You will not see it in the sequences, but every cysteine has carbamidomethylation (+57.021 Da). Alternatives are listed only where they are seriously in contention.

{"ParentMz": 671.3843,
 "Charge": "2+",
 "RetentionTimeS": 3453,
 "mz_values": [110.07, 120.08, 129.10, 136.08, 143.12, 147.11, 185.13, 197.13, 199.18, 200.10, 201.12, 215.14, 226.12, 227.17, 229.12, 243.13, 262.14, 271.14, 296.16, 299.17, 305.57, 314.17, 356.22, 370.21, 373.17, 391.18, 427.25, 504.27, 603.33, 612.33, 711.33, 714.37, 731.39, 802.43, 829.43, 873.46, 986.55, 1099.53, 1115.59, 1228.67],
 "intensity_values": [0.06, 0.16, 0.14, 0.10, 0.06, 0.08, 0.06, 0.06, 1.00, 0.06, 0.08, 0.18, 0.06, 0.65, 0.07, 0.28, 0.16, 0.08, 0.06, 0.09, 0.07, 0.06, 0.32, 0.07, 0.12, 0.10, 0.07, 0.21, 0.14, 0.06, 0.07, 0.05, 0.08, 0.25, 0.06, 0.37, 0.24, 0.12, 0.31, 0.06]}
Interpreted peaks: 147.11 (y1); 262.14 (y2); 391.18 (y3); 504.27 (y4); 603.33 (y5); 731.39 (y6); 802.43 (y7); 873.46 (y8); 986.55 (y9); 1115.59 (y10); 1228.67 (y11); 227.17 (b2); 356.22 (b3); 129.10 (y1-H2O); 373.17 (y3-H2O); 714.37 (y6-NH3); 199.18 (a2); 185.13 (LA internal); 200.10 (AQ internal); 215.14 (LE-CO internal); 243.13 (LE internal); 271.14 (AAQ internal); 296.16 (ELA-H2O internal); 299.17 (AQV internal); 314.17 (ELA internal); 370.21 (AAQV internal); 427.25 (LELA internal)
Sequence: ILELAAQVLEDK
Reliability: very strong, 99%
Close rivals: n/a
Modifications: none; Molecular formula: C60H104N14O20; Monoisotopic mass: 1340.7551 Da; Precursor error: -0.8 ppm; Share of listed intensity explained: 84%; Backbone bonds with an ion: 11 of 11; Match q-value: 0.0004; Protein match: Calsequestrin-1 (Casq1, O09165); Species: Mus musculus; Peptide ends: one end was not made by the enzyme

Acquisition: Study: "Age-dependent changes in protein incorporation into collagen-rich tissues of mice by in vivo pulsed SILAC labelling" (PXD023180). The sample was sourced from Mus musculus. Experimental condition: treatment: pulsed SILAC heavy lysine diet. The protease here was trypsin. MS2 fragmentation method: HCD.